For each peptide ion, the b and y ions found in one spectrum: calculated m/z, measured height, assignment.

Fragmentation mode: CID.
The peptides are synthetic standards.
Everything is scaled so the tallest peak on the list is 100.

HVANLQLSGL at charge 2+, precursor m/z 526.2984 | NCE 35
[
189.123|21 y2
237.135|1 b2
268.153|1 b5++
276.155|44 y3
308.172|2 b3
332.182|4 b6++
389.239|90 y4
422.215|7 b4
432.240|54 b8++
460.751|27 b9++
517.298|100 y5
535.299|14 b5
630.382|5 y6
663.357|58 b6
744.425|2 y7
776.441|84 b7
815.462|1 y8
863.473|52 b8
920.495|29 b9
]

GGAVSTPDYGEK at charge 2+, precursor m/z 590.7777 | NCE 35
[
186.087|6 b3
276.155|1 y2
285.156|22 b4
333.177|4 y3
372.188|12 b5
405.187|1 y7++
448.703|1 y8++
473.235|22 b6
496.240|4 y4
498.238|6 y9++
533.756|5 y10++
562.267|1 y11++
570.288|1 b7
611.267|1 y5
685.315|2 b8
708.320|64 y6
809.368|36 y7
848.378|3 b9
896.400|100 y8
905.400|1 b10
995.468|6 y9
1034.443|4 b11
1066.505|1 y10
]

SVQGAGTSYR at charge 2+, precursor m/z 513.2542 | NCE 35
[
175.119|1 y1
187.108|10 b2
315.166|12 b3
327.664|1 y6++
338.182|4 y2
356.175|1 y7++
372.188|4 b4
420.204|100 y8++
425.214|16 y3
443.225|13 b5
469.738|1 y9++
500.246|2 b6
526.262|7 y4
583.283|38 y5
601.294|3 b7
654.321|8 y6
688.326|1 b8
711.342|45 y7
839.401|22 y8
851.389|1 b9
938.469|1 y9
]

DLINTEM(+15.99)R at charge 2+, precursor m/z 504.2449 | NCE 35
[
175.119|2 y1
229.118|37 b2
276.626|1 y4++
322.154|4 y2
333.647|1 y5++
342.202|32 b3
390.189|48 y6++
446.731|2 y7++
451.197|10 y3
456.245|6 b4
552.245|17 y4
557.293|5 b5
666.288|100 y5
686.336|2 b6
779.372|31 y6
833.371|2 b7
892.456|1 y7
]

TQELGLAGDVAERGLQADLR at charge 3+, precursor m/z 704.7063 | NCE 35
[
230.114|14 b2
288.203|19 y2
358.208|4 y6++
359.156|13 b3
403.230|4 y3
464.770|5 y8++
472.240|12 b4
474.267|7 y4
529.262|6 b5
529.291|6 y9++
564.810|5 y10++
602.326|15 y5
614.344|20 y11++
642.346|18 b6
671.857|12 y12++
699.355|3 b14++
700.368|1 y13++
713.383|6 b7
715.410|4 y6
735.887|66 y14++
755.897|7 b15++
770.404|5 b8
772.431|9 y7
792.429|23 y15++
819.926|18 b16++
820.939|100 y16++
855.444|7 b17++
877.481|51 y17++
885.431|6 b9
912.958|12 b18++
928.532|2 y8
969.500|3 b19++
984.500|9 b10
1055.537|2 b11
1128.612|2 y10
1227.680|1 y11
1510.786|1 b15
]

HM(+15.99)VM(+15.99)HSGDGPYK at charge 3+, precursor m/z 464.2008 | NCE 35
[
147.113|9 y1
204.118|9 y3++
266.106|10 b4++
285.102|10 b2
290.142|16 y5++
334.636|37 b5++
362.169|16 y7++
378.152|94 b6++
406.663|23 b7++
407.229|23 y3
430.698|24 y8++
504.216|20 y9++
531.205|27 b4
541.213|22 b10++
553.750|61 y10++
579.277|16 y5
622.745|100 b11++
627.268|51 y11++
636.299|52 y6
668.264|6 b5
723.331|60 y7
860.390|8 y8
984.366|5 b9
]

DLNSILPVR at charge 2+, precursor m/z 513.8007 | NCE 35
[
175.119|1 y1
229.118|7 b2
242.666|1 y4++
274.187|1 y2
299.208|1 y5++
342.724|1 y6++
343.161|5 b3
371.240|46 y3
430.193|13 b4
456.287|1 y8++
484.324|100 y4
543.277|42 b5
597.408|19 y5
656.361|29 b6
684.440|15 y6
753.414|1 b7
798.483|19 y7
852.483|2 b8
911.567|1 y8
]

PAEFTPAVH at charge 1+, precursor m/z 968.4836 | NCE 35
[
298.140|5 b3
423.235|57 y4
445.208|9 b4
524.283|6 y5
546.256|21 b5
671.351|11 y6
714.346|20 b7
800.394|4 y7
813.414|100 b8
871.431|2 y8
]

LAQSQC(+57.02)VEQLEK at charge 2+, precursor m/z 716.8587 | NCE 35
[
276.155|5 y2
313.187|6 b3
373.208|1 y6++
389.239|10 y3
400.219|7 b4
453.223|1 y7++
517.253|18 y8++
517.298|18 y4
528.278|6 b5
560.769|2 y9++
624.798|100 y10++
646.341|30 y5
660.317|21 y11++
688.308|5 b6
745.409|11 y6
787.377|7 b7
905.440|45 y7
916.419|7 b8
1033.498|28 y8
1044.478|8 b9
1120.530|40 y9
1157.562|9 b10
1248.589|3 y10
1286.604|10 b11
1319.626|1 y11
]

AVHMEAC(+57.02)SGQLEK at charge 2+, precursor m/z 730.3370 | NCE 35
[
276.155|1 y2
308.172|12 b3
320.150|1 b6++
331.179|1 y6++
389.239|3 y3
400.165|1 b7++
411.195|2 y7++
439.212|5 b4
472.192|1 b9++
511.235|1 y9++
517.298|1 y4
536.221|1 b10++
568.255|9 b5
574.320|4 y5
576.755|1 y10++
592.763|1 b11++
639.292|8 b6
645.284|100 y11++
657.284|1 b12++
661.352|7 y6
694.818|3 y12++
799.323|5 b7
821.382|12 y7
886.355|3 b8
892.419|20 y8
943.376|1 b9
1021.462|28 y9
1071.435|6 b10
1152.502|27 y10
1184.519|4 b11
1289.561|2 y11
1313.561|5 b12
1388.630|1 y12
]

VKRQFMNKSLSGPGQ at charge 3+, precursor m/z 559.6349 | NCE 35
[
204.098|1 y2
228.171|1 b2
256.669|1 b4++
301.151|7 y3
330.203|1 b5++
358.172|7 y4
384.272|1 b3
387.211|1 y8++
395.723|4 b6++
444.233|5 y9++
445.204|5 y5
452.745|3 b7++
509.753|2 y10++
512.330|2 b4
516.792|21 b8++
560.308|1 b9++
583.287|1 y11++
616.850|11 b10++
645.320|4 y7
647.316|1 y12++
659.399|1 b5
660.366|14 b11++
688.877|42 b12++
725.367|7 y13++
737.403|9 b13++
765.914|100 b14++
773.415|2 y8
789.414|1 y14++
790.439|3 b6
887.458|4 y9
904.482|1 b7
1018.499|1 y10
1032.577|1 b8
1119.609|1 b9
1232.693|1 b10
]

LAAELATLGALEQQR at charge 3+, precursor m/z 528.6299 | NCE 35
[
175.119|11 y1
185.128|11 b2
216.122|5 y3++
256.166|4 b3
280.643|5 y4++
303.178|39 y2
337.185|24 y5++
372.704|14 y6++
385.208|14 b4
401.214|25 y7++
431.236|57 y3
498.292|28 b5
508.280|29 y9++
560.279|100 y4
569.329|38 b6
600.341|6 y11++
670.377|19 b7
673.363|41 y5
700.381|55 y13++
735.899|3 y14++
744.400|14 y6
783.461|19 b8
801.421|27 y7
840.483|20 b9
911.520|47 b10
914.505|1 y8
1024.604|11 b11
1153.646|3 b12
]

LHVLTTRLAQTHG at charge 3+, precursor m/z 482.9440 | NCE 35
[
213.098|3 y2
232.155|1 b4++
251.150|34 b2
257.124|1 y5++
314.146|2 y3
333.203|1 b6++
350.219|16 b3
391.717|1 y7++
411.253|5 b7++
442.204|7 y4
442.241|7 y8++
463.303|3 b4
467.795|3 b8++
492.765|7 y9++
503.314|2 b9++
513.242|1 y5
549.307|51 y10++
564.350|1 b5
567.343|4 b10++
598.841|100 y11++
617.867|4 b11++
626.326|2 y6
665.398|1 b6
667.370|7 y12++
686.396|2 b12++
782.427|1 y7
821.499|1 b7
883.474|2 y8
984.522|3 y9
1005.620|1 b9
1097.606|1 y10
]

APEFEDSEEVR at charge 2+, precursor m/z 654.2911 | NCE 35
[
274.187|8 y2
298.140|7 b3
310.156|1 y5++
403.230|6 y3
432.191|1 y7++
445.208|5 b4
532.273|7 y4
570.246|2 y9++
574.251|8 b5
618.773|100 y10++
619.305|100 y5
689.278|8 b6
734.332|31 y6
776.310|1 b7
863.374|33 y7
905.352|2 b8
1010.443|37 y8
1034.395|5 b9
1133.463|2 b10
1139.485|18 y9
1236.538|1 y10
]